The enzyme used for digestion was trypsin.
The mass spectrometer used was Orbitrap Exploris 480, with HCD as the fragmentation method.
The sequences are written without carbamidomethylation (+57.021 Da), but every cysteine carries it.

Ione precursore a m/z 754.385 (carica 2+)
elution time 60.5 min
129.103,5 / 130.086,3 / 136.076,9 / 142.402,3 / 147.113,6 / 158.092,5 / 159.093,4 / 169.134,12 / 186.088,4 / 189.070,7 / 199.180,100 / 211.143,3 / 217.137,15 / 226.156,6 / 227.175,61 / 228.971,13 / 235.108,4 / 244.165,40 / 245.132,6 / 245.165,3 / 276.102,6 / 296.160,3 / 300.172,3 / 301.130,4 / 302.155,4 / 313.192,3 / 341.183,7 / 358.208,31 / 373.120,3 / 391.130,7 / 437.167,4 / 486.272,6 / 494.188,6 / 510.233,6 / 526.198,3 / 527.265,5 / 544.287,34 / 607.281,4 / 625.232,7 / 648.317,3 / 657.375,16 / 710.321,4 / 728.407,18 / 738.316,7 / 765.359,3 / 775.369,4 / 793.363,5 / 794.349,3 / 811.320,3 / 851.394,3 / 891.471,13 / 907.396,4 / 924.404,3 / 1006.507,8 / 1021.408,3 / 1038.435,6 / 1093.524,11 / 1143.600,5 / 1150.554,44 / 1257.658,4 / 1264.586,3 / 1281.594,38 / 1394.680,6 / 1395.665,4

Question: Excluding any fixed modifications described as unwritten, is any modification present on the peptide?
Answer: No modifications to list.

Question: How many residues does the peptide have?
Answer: Length: 13 residues.

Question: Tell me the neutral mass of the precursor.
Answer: The value is 1506.755 Da, the product of (m/z − 1.00728) and 2.

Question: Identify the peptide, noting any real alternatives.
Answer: ILMGSDYAIWNPK
Match confidence: 99%

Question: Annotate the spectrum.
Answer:
129.103 y1-H2O
130.086 y1-NH3
136.076 Imm-Y
147.113 y1
159.093 Imm-W
189.070 internal-MG
199.180 a2
217.137 internal-LM-CO
226.156 y2-H2O
227.175 b2
235.108 internal-YA
244.165 y2
245.132 internal-LM
276.102 internal-MGS
300.172 internal-IW
301.130 internal-WN
302.155 internal-LMG
341.183 y3-NH3
358.208 y3
391.130 internal-MGSD
437.167 internal-SDYA
527.265 y4-NH3
544.287 y4
657.375 y5
728.407 y6
851.394 b8
891.471 y7
1006.507 y8
1093.524 y9
1150.554 b10
1264.586 b11
1281.594 y11
1394.680 y12